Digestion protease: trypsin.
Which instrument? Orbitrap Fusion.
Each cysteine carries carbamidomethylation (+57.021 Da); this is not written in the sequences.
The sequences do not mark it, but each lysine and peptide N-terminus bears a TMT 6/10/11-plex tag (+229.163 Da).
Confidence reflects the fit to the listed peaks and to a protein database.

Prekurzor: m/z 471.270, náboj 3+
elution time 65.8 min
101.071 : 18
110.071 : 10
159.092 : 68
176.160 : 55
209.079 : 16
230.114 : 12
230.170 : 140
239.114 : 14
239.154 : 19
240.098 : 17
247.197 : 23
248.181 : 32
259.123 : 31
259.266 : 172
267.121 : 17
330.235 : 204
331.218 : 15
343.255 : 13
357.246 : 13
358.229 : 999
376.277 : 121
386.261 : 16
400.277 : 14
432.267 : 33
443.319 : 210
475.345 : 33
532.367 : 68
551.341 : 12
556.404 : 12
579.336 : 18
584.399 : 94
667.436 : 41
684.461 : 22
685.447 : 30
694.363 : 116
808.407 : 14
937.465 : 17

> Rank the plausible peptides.
TTFDWGVK - 0.99

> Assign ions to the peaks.
159.09 imm(W) | 230.17 intact tag | 331.22 b1 | 376.28 y1 | 432.27 b2 | 475.35 y2 | 532.37 y3 | 551.34 a3 | 579.34 b3 | 694.36 b4 | 937.47 b6

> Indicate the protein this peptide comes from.
Methionine--tRNA ligase (metG, P37465), residues 221 to 228.

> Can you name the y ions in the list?
y1, y2 and y3.